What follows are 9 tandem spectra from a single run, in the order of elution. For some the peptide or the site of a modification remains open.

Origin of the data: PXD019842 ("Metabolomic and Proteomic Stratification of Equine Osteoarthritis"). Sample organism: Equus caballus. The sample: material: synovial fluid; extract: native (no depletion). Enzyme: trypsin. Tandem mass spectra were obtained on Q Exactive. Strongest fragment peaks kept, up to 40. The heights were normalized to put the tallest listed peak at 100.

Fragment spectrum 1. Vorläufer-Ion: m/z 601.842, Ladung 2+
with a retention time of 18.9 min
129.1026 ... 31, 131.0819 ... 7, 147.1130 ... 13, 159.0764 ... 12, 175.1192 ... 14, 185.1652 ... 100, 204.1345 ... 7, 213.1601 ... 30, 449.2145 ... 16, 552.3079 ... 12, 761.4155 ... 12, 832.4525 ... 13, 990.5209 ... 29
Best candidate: VLSAADK(+57.02)TNVK
Est. probability: 0.50
Runners-up: VLSAAD(+57.02)KTNVK 0.20
Positional isomers that this scan does not fully resolve.
Labelled peaks (first sequence): 185.17 a2 | 129.10 y1-H2O | 213.16 b2 | 990.52 y9 | 147.11 y1 | 832.45 y7 | 159.08 int. SA | 761.42 y6 | 552.31 y10 2+ | 131.08 int. SA-CO

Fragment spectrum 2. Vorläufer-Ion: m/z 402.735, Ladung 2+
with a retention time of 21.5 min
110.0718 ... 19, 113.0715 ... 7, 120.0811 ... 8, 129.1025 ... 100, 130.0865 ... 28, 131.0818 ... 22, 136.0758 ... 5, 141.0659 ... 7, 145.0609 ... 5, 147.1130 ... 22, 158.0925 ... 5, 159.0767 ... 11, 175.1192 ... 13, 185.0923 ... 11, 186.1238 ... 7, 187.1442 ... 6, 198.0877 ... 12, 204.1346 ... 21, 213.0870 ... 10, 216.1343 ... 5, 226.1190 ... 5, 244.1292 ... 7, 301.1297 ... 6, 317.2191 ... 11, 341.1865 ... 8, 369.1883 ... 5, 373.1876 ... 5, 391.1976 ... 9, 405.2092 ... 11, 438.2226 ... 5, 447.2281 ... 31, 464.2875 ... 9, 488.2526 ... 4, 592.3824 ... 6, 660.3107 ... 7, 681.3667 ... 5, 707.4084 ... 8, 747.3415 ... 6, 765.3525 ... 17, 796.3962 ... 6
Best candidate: KDPFIGK
Est. probability: 0.98
Runners-up: none found
Mods: none; Calculated mass: 803.4541 Da; Species: Equus caballus
Labelled peaks: 129.10 y1-H2O | 130.09 y1-NH3 | 147.11 y1 | 204.13 y2 | 317.22 y3 | 464.29 y4 | 341.19 b3 | 120.08 Imm-F | 186.12 y2-H2O | 244.13 b2 | 216.13 a2 | 226.12 b2-H2O | 488.25 b4

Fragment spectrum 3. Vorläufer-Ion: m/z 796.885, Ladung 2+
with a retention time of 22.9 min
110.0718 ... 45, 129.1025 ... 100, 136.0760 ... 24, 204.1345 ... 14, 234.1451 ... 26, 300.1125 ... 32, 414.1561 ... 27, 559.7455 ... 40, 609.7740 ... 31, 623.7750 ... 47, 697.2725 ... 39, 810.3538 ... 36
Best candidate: C(+39.99)RNPGELHNGQISK
Est. probability: 0.75
Runners-up: none found
Labelled peaks: 129.10 y1-H2O | 623.78 b11 2+ | 110.07 Imm-H | 559.75 b10 2+ | 697.27 b6 | 810.35 b7 | 300.11 b2 | 414.16 b3 | 234.15 y2

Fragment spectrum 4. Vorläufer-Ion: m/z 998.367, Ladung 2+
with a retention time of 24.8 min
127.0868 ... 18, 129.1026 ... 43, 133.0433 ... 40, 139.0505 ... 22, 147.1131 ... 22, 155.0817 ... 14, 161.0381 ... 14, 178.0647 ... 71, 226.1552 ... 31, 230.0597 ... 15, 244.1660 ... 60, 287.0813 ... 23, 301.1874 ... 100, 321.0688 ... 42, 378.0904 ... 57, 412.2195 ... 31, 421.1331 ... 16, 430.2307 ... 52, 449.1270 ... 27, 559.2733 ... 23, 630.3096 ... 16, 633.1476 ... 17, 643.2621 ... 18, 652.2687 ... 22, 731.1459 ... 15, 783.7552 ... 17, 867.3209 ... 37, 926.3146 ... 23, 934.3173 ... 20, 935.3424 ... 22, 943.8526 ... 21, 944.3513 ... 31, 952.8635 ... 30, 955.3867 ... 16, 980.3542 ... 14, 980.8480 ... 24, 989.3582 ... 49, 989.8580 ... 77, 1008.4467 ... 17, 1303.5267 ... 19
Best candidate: C(+57.02)C(+57.02)GAEDKEAC(+57.02)FAEEGPK with a calcium ion in place of two protons (+37.947 Da) (unlocalised)
Est. probability: 0.90
Runners-up: none found
Species: Equus caballus
Labelled peaks: 301.19 y3 | 989.86 p-NH3 2+ | 244.17 y2 | 378.09 b3 | 430.23 y4 | 989.36 p-H2O 2+ | 129.10 y1-H2O | 321.07 b2 | 133.04 a1 | 412.22 y4-H2O | 226.16 y2-H2O | 449.13 b4 | 559.27 y5 | 147.11 y1 | 652.27 y11 2+ | 1303.53 y11 | 643.26 y11-H2O 2+ | 127.09 int. GP-CO | 783.76 b13 2+ | 1008.45 y9 | 630.31 y6 | 421.13 a4 | 155.08 int. GP

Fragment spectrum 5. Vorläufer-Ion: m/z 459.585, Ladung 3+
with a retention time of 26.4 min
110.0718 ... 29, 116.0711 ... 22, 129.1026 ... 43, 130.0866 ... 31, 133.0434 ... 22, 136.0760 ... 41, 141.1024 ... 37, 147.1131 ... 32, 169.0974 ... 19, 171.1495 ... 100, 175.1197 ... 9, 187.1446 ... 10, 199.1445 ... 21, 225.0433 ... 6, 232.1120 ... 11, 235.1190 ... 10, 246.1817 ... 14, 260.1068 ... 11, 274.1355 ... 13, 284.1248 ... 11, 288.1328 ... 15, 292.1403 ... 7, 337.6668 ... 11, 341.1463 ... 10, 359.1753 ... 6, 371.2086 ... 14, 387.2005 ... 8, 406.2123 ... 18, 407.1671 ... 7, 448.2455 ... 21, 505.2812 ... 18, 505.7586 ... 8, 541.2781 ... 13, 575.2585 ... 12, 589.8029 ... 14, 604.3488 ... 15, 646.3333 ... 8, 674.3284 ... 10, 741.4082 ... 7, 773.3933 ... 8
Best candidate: VVPADGPHVVC(+57.02)VK
Est. probability: 0.75
Runners-up: none found
Labelled peaks: 171.15 a2 | 129.10 y1-H2O | 141.10 int. PA-CO | 147.11 y1 | 130.09 y1-NH3 | 110.07 Imm-H | 133.04 Imm-C(cam) | 199.14 b2 | 448.25 y8 2+ | 169.10 int. PA | 505.28 y4 | 406.21 y3 | 604.35 y5 | 246.18 y2 | 589.80 y11 2+ | 371.21 y6 2+ | 541.28 y10 2+ | 575.26 int. PADGPH | 284.12 int. PAD | 260.11 int. VC(+57.02) | 232.11 int. VC(+57.02)-CO | 235.12 int. PH | 341.15 int. PADG | 505.76 y9 2+ | 773.39 b8 | 387.20 b8 2+ | 741.41 y6 | 292.14 int. GPH | 407.17 int. DGPH | 359.18 int. VVC(+57.02)

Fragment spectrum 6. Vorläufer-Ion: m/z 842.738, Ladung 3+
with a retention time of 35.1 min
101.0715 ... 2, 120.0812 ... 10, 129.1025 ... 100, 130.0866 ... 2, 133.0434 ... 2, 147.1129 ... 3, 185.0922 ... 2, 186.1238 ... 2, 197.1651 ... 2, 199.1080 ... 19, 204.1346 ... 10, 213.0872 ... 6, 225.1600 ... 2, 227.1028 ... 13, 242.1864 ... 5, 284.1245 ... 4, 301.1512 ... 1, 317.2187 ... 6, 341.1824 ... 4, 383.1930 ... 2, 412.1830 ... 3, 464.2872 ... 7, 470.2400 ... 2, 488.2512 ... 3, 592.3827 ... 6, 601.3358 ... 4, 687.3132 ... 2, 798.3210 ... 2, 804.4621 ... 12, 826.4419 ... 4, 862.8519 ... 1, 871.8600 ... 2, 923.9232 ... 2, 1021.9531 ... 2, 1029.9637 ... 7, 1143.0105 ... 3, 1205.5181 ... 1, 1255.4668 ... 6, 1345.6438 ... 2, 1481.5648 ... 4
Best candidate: LKPEPDAQC(+57.02)AAFQEDPDKFLGK, carrying a sodium ion in place of a proton (+21.982 Da) at an undetermined site
Est. probability: 0.40
Runners-up: none found
Labelled peaks: 129.10 y1-H2O | 804.46 y7 | 204.13 y2 | 120.08 Imm-F | 1029.96 y18 2+ | 464.29 y4 | 592.38 y5 | 317.22 y3 | 242.19 b2 | 284.12 int. PDA | 341.18 int. PDK | 601.34 int. PDKFL | 412.18 int. PDAQ | 1143.01 y20 2+ | 488.25 int. PDKF | 147.11 y1 | 923.92 y16 2+ | 130.09 y1-NH3 | 101.07 Imm-Q | 133.04 Imm-C(cam) | 186.12 y2-H2O | 225.16 b2-NH3 | 1345.64 y11

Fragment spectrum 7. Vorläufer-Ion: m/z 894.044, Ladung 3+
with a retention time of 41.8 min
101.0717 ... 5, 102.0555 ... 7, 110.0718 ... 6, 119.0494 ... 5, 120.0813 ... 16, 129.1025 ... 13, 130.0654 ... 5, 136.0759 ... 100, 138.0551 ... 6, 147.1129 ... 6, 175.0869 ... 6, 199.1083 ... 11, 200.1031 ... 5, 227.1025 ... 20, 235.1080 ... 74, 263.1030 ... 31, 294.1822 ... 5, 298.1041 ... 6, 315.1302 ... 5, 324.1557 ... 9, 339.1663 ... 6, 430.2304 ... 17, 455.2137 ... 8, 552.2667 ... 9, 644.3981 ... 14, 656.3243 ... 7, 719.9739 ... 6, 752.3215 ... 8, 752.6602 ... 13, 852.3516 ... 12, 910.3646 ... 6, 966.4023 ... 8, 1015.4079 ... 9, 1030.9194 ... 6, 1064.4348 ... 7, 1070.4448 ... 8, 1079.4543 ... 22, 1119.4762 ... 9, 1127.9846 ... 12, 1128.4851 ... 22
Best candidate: DFYPPEIDVEWQSNEHPEPEGK with a calcium ion in place of two protons (+37.947 Da) (unlocalised)
Est. probability: 0.40
Runners-up: none found
Labelled peaks: 136.08 Imm-Y | 235.11 a2 | 263.10 b2 | 1128.49 y19 2+ iso1 | 1079.45 y18 2+ | 227.10 int. PE | 430.23 y4 | 120.08 Imm-F | 752.66 y19 3+ iso1 | 129.10 y1-H2O | 1127.98 y19 2+ | 852.35 y14 2+ | 199.11 int. PE-CO | 1119.48 y19-NH3 2+ | 324.16 int. PPE | 552.27 int. PPEID | 752.32 y19 3+ | 1070.44 y18-H2O 2+ | 455.21 int. PEID | 966.40 y16 2+ | 656.32 y6 | 102.06 Imm-E | 1030.92 y17 2+ | 110.07 Imm-H | 147.11 y1 | 101.07 Imm-Q

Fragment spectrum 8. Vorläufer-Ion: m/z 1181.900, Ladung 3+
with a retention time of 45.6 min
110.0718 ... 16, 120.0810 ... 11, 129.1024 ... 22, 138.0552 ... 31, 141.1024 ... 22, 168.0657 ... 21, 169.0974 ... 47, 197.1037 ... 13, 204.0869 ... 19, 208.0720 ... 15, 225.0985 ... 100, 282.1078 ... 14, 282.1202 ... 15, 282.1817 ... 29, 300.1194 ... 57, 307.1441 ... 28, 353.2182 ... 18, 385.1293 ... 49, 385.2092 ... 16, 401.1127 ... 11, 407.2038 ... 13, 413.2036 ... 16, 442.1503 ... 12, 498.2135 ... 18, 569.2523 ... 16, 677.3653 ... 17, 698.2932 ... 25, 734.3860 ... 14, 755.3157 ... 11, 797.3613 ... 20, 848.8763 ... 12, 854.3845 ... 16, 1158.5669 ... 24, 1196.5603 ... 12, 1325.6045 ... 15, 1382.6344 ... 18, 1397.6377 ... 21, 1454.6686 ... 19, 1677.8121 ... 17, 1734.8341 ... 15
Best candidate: SHC(+57.02)IAEVKEDDLPSDLPALAADFAEDK(+57.02)EIC(+57.02)K
Est. probability: 0.15
Runners-up: SHC(+57.02)IAEVKEDDLPSDLPALAADFAE(+57.02)DKEIC(+57.02)K 0.10; SHC(+57.02)IAEVKEDDLPSDLPALAADFAEDKE(+57.02)IC(+57.02)K 0.10; SHC(+57.02)IAEVKEDDLPSDLPALAADFAED(+57.02)KEIC(+57.02)K 0.05
Positional isomers that this scan does not fully resolve.
Labelled peaks (first sequence): 225.10 b2 | 300.12 int. PSD | 385.13 b3 | 169.10 int. PA | 282.18 int. LPA | 307.14 y2 | 698.29 b6 | 141.10 int. PA-CO | 129.10 y1-H2O | 1397.64 b12 | 797.36 b7 | 1382.63 y11 | 498.21 b4 | 353.22 int. PALA | 413.20 int. DLPS | 110.07 Imm-H | 569.25 b5 | 1734.83 y15 | 734.39 y5 | 282.11 int. PSD-H2O | 197.10 a2 | 848.88 b15 2+ | 1196.56 y9 | 120.08 Imm-F

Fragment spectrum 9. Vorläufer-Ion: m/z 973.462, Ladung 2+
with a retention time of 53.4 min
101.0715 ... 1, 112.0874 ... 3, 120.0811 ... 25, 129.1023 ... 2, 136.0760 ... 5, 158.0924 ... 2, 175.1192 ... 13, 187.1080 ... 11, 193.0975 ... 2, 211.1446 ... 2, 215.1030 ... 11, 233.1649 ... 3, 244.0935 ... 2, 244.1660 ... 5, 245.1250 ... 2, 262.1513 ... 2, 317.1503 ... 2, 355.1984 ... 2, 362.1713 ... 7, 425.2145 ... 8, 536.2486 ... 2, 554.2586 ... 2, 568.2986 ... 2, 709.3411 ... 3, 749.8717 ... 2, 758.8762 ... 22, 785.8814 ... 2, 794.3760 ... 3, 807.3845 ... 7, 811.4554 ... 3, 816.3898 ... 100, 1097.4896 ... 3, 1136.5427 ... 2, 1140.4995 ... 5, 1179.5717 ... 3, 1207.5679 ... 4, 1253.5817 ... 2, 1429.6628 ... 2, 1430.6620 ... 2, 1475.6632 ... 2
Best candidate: VGM(+15.99)EFPYKERLC(+57.02)SASR
Est. probability: 0.35
Runners-up: none found
Labelled peaks: 120.08 Imm-F | 175.12 y1 | 807.38 b13 2+ | 136.08 Imm-Y | 112.09 Imm-R-NH3 | 1097.49 b9 | 1253.58 b10 | 262.15 y2 | 158.09 y1-NH3 | 245.13 y2-NH3 | 129.10 a2